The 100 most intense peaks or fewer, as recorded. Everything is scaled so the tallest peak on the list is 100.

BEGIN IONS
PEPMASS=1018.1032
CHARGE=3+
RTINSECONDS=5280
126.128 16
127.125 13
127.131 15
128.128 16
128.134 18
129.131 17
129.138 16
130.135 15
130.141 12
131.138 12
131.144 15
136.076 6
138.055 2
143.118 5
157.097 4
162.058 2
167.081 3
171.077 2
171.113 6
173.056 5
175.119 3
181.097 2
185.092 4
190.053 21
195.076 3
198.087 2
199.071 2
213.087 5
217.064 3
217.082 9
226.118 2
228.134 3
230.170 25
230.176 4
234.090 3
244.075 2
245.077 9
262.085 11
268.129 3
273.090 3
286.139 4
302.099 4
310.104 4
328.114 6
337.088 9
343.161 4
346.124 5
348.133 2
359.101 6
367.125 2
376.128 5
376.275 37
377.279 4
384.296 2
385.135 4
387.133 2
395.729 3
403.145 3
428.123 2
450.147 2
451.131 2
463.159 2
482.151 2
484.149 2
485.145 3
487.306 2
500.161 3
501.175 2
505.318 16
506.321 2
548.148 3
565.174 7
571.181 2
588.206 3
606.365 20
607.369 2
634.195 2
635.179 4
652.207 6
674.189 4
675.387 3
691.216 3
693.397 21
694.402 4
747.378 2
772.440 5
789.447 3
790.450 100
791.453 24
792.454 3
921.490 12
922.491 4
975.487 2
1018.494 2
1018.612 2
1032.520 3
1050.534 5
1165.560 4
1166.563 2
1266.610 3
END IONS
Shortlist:
1) [+42.0106]-M[+15.9949]M[+15.9949]NNSGYSDAGLGLGDETDEMPSTEK[+229.1629]: 0.99
Formula: C120[13C]4H195N30[15N]O52S3 | Monoisotopic mass: 3051.2834 Da | Error: +1.4 ppm | Intensity explained: 88% | Bonds covered: 14 of 25 | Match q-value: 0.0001 | From protein: Filamin-C (FLNC, Q14315) | Protein positions: 1-26 | Measured neutral mass: 3051.288 Da
Fragment ions: y1 (376.275), y2 (505.318), y3 (606.365), y4 (693.397), y5 (790.450), y5++ (395.729), y6 (921.490), y7 (1050.534), y8 (1165.560), y9 (1266.610), b1 (190.053), b2 (337.088), b3 (451.131), b4 (565.174), b5 (652.207), y2-H2O (487.306), y4-H2O (675.387), y5-H2O (772.440), y7-H2O (1032.520), b2-CH4SO (273.090), b3-CH4SO (387.133), b4-CH4SO (501.175), b4-NH3 (548.148), b5-CH4SO (588.206), b5-H2O (634.195), b5-NH3 (635.179), b6-H2O (691.216), a1 (162.058), internal GL-CO (143.118), internal PS-CO (157.097), internal PS-H2O (167.081), internal GL (171.113), internal GD (173.056), internal PS (185.092), internal TD-H2O (199.071), internal TD (217.082), internal GLG (228.134), internal M[+15.9949]N-CO (234.090), internal DE (245.077), internal M[+15.9949]N (262.085), internal LGD (286.139), internal GDE (302.099), internal DET-H2O (328.114), internal GLGD (343.161), internal DET (346.124), internal M[+15.9949]NN (376.128), internal GDET (403.145), internal M[+15.9949]NNS (463.159), imm Y (136.076), whole tag (230.170), reporter ion (126.128), reporter ion (127.125), reporter ion (127.131), reporter ion (128.128), reporter ion (128.134), reporter ion (129.131), reporter ion (129.138), reporter ion (130.135), reporter ion (130.141), reporter ion (131.138), reporter ion (131.144), y1 iso1 (377.279), y2 iso1 (506.321), y3 iso1 (607.369), y4 iso1 (694.402), y5 iso1 (791.453), y5 iso2 (792.454), y6 iso1 (922.491), y8 iso1 (1166.563)

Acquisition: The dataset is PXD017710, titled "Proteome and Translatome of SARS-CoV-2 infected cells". Taxon: Homo sapiens. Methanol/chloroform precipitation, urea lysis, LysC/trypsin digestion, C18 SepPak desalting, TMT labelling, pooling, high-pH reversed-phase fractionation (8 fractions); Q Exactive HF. Recorded for this sample: run type: fraction series; material: cells; fraction: 1. The sample was digested using trypsin. Note that the data were acquired on Q Exactive HF with HCD fragmentation.